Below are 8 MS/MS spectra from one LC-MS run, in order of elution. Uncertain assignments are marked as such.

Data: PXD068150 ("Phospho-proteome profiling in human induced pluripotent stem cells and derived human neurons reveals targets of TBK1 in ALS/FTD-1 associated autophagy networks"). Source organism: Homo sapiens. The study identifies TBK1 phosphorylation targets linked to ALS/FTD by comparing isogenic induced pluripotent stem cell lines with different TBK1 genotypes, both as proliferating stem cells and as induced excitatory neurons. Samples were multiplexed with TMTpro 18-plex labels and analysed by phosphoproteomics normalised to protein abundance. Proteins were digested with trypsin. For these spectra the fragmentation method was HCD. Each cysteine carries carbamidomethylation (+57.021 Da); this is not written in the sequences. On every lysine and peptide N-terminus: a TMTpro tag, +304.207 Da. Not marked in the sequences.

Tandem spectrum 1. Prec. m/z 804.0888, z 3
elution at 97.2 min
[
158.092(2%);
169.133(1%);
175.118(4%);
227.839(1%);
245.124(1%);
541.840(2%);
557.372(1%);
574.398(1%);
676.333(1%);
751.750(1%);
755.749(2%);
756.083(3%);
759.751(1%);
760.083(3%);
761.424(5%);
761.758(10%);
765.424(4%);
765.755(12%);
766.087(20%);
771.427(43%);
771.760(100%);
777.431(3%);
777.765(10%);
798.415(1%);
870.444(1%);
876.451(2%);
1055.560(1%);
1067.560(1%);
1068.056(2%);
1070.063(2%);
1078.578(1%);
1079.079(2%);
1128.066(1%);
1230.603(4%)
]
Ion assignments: 158.09: y1-NH3 | 175.12: y1 | 245.12: y2-NH3 | 541.84: b7-H3PO4^2 | 557.37: b2-NH3 | 574.40: b2 | 676.33: y6 | 771.43: parent-H3PO4^3 | 771.76: parent-H3PO4^3 iso1 | 798.42: parent-NH3^3 | 876.45: y8 | 1230.60: y11
Assignment: LRPVS(ph)SRPQETVQAQSSR
Conf.: uncertain
Other possibilities: LRPVSS(ph)RPQETVQAQSSR (uncertain)
The site of the modification is ambiguous.

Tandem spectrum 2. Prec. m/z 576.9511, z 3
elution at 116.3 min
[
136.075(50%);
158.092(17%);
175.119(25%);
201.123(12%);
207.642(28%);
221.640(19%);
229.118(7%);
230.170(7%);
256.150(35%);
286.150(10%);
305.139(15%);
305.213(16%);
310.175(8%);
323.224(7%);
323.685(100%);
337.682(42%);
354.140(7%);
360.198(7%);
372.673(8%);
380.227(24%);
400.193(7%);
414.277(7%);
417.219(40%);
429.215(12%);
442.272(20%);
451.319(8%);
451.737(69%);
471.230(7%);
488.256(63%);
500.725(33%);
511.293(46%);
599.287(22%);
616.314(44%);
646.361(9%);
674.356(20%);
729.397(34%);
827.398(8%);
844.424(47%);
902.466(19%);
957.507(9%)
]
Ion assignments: 136.08: imm(Y) | 158.09: y1-NH3 | 175.12: y1 | 201.12: ID-CO internal | 221.64: b1^2 | 229.12: ID internal | 256.15: b2-H3PO4^2 | 286.15: y3-NH3 | 305.14: b2^2 | 305.21: whole tag | 337.68: b3-H3PO4^2 | 360.20: y4 | 400.19: y5-NH3 | 414.28: a1 | 417.22: y5 | 442.27: b1 | 451.74: b5-H3PO4^2 | 471.23: y6-NH3 | 488.26: y6 | 500.73: b5^2 | 511.29: b2-H3PO4 | 599.29: y7-NH3 | 616.31: y7 | 674.36: b3-H3PO4 | 729.40: y8 | 827.40: y9-NH3 | 844.42: y9 | 902.47: b5-H3PO4 | 957.51: y10
Assignment: HS(ph)YIDLQAGGGAR
Conf.: secure

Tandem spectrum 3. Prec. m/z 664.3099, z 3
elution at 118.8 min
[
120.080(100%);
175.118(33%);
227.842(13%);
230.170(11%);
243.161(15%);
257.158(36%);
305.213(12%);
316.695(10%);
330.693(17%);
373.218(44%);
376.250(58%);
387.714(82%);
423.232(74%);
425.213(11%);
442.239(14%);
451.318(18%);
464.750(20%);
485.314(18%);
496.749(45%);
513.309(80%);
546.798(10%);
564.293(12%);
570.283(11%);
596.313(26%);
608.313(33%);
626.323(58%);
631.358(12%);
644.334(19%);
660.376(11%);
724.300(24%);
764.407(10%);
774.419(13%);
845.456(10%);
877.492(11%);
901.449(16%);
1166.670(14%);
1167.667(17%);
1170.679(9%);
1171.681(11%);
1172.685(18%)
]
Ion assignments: 120.08: imm(F) | 175.12: y1 | 257.16: b2^2 | 305.21: whole tag | 330.69: b3^2 | 373.22: y3 | 376.25: b1 | 387.71: b4^2 | 423.23: b5^2 | 442.24: y4-H3PO4 | 485.31: a2 | 496.75: b6^2 | 513.31: b2 | 570.28: b7^2 | 626.32: y6-H3PO4 | 660.38: b3 | 724.30: y6 | 774.42: b4 | 845.46: b5 | 901.45: y8-H3PO4
Assignment: AHFNAM(ox)FQPSS(ph)PTR
Conf.: probable

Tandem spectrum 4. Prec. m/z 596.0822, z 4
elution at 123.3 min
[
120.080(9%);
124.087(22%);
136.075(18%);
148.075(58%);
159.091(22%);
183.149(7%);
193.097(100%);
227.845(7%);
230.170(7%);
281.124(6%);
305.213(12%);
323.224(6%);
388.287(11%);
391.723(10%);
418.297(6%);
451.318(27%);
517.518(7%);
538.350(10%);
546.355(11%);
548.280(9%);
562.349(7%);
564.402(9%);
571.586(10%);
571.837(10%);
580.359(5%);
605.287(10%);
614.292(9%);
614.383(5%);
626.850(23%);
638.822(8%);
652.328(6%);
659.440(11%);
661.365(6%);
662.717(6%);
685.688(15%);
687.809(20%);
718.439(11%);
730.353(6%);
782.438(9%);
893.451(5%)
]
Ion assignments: 136.08: imm(Y) | 305.21: whole tag | 418.30: b1 | 451.32: y1 | 546.36: b2 | 571.59: parent-H3PO4^4 | 571.84: parent-H3PO4^4 iso1 | 614.38: y2 | 659.44: b3
Assignment: LQLHES(ph)QKDYK
Conf.: probable

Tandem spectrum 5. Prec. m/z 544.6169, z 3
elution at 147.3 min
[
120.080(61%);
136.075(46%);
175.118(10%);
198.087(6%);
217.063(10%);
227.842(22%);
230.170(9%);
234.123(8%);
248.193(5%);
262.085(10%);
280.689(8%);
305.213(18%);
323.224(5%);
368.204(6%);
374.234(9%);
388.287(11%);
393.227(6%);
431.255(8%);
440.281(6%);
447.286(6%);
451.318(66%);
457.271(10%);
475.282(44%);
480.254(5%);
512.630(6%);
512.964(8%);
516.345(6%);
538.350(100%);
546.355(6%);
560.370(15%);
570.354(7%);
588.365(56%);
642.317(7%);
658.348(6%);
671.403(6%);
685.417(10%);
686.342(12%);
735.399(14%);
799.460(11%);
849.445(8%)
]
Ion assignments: 120.08: imm(F) | 262.09: M(ox)N internal | 305.21: whole tag | 451.32: y1 | 475.28: b2-H3PO4 | 538.35: y2 | 588.37: b3-H3PO4 | 658.35: a3 | 685.42: y3 | 686.34: b3 | 735.40: b4-H3PO4 | 799.46: y4 | 849.45: b5-H3PO4
Assignment: S(ph)TLM(ox)NFSK
Conf.: probable
Other possibilities: ST(ph)LM(ox)NFSK (outside chance)
The site of the modification is ambiguous.

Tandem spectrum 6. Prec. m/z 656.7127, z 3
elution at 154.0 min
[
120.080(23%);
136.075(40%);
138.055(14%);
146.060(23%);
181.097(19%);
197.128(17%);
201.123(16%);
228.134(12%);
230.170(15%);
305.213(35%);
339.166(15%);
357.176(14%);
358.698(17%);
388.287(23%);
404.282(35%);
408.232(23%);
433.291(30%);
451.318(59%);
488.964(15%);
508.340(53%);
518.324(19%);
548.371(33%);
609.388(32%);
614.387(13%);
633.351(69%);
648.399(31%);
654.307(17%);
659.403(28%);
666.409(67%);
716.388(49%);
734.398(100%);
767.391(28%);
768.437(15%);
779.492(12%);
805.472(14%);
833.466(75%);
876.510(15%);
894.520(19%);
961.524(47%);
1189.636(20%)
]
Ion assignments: 201.12: TV internal | 228.13: VQ internal | 305.21: whole tag | 357.18: QID internal | 404.28: b1 | 451.32: y1 | 508.34: y2 | 518.32: b2 | 609.39: y3 | 633.35: b3 | 648.40: y4-H2O | 666.41: y4 | 716.39: b4-H2O | 734.40: b4 | 779.49: y5 | 805.47: a5 | 833.47: b5 | 876.51: y6-H2O | 894.52: y6 | 961.52: b6 | 1189.64: b8
Assignment: VNDTVQIDLGTGK
Conf.: secure

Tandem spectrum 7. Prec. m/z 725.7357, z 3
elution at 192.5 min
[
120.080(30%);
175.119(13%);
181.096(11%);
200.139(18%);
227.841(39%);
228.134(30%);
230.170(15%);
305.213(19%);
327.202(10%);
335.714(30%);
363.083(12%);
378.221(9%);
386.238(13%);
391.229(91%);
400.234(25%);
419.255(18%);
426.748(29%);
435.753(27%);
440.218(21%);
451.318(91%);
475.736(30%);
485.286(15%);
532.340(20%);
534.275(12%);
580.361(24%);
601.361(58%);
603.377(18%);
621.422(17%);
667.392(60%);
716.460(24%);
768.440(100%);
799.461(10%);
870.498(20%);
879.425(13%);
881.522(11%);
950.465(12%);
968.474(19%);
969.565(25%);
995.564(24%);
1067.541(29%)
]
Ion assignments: 200.14: IN-CO internal | 228.13: IN internal | 305.21: whole tag | 327.20: VIN internal | 419.26: b1 | 451.32: y1 | 532.34: b2 | 580.36: y2 | 601.36: b3-H3PO4 | 667.39: y3 | 768.44: y4 | 799.46: b5-H3PO4 | 870.50: b6-H3PO4 | 879.43: b5-H2O | 881.52: y5 | 950.47: b6-H2O | 968.47: b6 | 969.57: b7-H3PO4 | 995.56: y6 | 1067.54: b7
Assignment: NLS(ph)PTAVINITSEK
Conf.: secure

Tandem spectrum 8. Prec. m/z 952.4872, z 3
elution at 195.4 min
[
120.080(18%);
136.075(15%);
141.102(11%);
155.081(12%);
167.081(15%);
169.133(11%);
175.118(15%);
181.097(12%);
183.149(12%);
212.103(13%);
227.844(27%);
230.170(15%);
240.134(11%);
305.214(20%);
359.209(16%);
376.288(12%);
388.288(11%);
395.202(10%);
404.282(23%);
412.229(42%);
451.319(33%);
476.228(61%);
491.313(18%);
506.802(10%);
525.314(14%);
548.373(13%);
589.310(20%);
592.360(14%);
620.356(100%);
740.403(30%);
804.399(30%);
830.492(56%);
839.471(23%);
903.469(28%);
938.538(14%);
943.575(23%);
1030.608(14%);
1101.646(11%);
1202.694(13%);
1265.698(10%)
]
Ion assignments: 175.12: y1 | 305.21: whole tag | 376.29: a1 | 404.28: b1 | 412.23: y4-CH4SO | 476.23: y4 | 491.31: b2 | 525.31: y5-CH4SO | 589.31: y5 | 592.36: a3 | 620.36: b3 | 740.40: y7-CH4SO | 804.40: y7 | 830.49: b5 | 839.47: y8-CH4SO | 903.47: y8 | 938.54: y9-CH4SO | 943.58: b6 | 1030.61: b7 | 1101.65: b8 | 1202.69: b9
Assignment: VSEPLLSATSAS(ph)PTQVVSQLPM(ox)GR
Conf.: favoured
Other possibilities: VSEPLLSATSASPT(ph)QVVSQLPM(ox)GR (outside chance); VSEPLLSATS(ph)ASPTQVVSQLPM(ox)GR (outside chance)
The site of the modification is ambiguous.